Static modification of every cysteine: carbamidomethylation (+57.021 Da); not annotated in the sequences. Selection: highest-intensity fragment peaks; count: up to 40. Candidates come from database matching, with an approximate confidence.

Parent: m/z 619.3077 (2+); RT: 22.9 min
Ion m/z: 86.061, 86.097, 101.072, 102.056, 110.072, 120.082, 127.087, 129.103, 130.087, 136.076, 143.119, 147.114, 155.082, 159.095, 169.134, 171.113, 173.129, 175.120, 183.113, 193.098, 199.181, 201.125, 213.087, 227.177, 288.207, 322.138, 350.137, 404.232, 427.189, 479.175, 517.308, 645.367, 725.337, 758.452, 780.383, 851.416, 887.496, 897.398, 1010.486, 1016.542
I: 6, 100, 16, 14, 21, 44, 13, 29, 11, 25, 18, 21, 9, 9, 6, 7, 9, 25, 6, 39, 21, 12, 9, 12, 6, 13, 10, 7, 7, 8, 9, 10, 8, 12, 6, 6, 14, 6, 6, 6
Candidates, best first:
#1 ETVQEFDLEK [60%]
Observed mass: 1236.601 Da
Annotation: y1 147.11, y6 780.38, y1-H2O 129.10, y1-NH3 130.09, b2-H2O 213.09, a1 102.06, imm L/I 86.10, imm Q 101.07, imm F 120.08

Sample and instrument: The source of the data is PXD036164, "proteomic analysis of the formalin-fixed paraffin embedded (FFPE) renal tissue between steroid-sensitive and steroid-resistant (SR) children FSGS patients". The material is from Homo sapiens. Conditions of this sample: material: kidney biopsy, formalin-fixed paraffin-embedded; clinical group: focal segmental glomerulosclerosis (children). The proteins had been digested by trypsin. The instrument was Q Exactive HF, and the fragmentation method was HCD.